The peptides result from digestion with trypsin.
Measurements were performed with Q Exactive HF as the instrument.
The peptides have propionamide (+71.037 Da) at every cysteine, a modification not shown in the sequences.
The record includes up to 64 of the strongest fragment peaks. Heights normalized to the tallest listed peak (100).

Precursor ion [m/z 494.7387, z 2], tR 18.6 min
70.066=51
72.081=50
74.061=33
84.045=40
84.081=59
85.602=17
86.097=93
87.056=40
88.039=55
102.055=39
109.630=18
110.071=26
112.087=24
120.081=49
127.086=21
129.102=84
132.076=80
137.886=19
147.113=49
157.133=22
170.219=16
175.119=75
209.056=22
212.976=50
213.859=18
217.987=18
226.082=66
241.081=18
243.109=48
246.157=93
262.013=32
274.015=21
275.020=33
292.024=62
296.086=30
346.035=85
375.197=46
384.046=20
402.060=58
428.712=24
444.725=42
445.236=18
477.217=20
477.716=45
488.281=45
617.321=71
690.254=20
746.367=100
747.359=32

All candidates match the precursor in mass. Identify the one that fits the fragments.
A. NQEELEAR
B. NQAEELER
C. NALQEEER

Answer: A

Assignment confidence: 99%
Peak annotations:
y1+ 175.119
y2+ 246.157
y3+ 375.197
y4+ 488.281
y5+ 617.321
y6+ 746.367
b2+ 243.109
y7-H2O++ 428.712
b2-NH3+ 226.082
a1+ 87.056
Imm-E-H2O 84.045
Imm-L/I 86.097
Imm-E 102.055
Imm-R-NH3 112.087